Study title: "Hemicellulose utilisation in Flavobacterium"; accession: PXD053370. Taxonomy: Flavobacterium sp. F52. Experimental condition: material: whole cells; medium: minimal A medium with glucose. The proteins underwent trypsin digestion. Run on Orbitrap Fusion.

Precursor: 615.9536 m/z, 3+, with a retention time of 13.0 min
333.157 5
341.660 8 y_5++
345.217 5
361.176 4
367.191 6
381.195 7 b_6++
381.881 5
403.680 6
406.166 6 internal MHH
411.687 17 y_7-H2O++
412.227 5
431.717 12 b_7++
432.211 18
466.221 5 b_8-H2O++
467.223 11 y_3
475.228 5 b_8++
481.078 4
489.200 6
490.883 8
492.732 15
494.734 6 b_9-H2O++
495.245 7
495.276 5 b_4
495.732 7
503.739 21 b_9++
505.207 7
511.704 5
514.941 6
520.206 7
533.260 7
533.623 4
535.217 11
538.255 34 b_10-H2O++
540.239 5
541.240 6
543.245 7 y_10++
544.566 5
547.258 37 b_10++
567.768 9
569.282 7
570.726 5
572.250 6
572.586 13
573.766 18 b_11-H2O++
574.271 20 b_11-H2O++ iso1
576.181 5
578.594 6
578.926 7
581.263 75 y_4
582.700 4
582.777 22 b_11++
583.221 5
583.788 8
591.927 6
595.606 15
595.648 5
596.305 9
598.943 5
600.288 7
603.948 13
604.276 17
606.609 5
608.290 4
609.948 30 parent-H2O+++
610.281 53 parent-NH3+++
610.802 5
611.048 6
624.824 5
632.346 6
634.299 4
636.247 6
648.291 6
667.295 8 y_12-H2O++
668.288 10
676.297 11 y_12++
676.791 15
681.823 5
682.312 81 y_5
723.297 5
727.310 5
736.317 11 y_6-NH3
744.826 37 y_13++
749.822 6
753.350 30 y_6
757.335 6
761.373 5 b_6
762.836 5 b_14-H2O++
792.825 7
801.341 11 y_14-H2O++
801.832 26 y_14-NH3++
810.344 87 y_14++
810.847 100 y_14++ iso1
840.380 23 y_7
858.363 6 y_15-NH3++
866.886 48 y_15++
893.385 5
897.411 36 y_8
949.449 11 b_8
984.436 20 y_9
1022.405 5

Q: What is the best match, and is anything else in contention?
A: IIMHHETSGSATNYER, 99%

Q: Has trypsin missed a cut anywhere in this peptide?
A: The peptide contains none.

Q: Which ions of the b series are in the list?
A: b4, b6, b7, b8, b9, b10 and b11.

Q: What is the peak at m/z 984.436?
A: The peak at m/z 984.436 is y_9: the last 9 residues (SGSATNYER), charge 1+.

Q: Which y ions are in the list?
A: y3, y4, y5, y6, y7, y8, y9, y10, y12, y13, y14 and y15.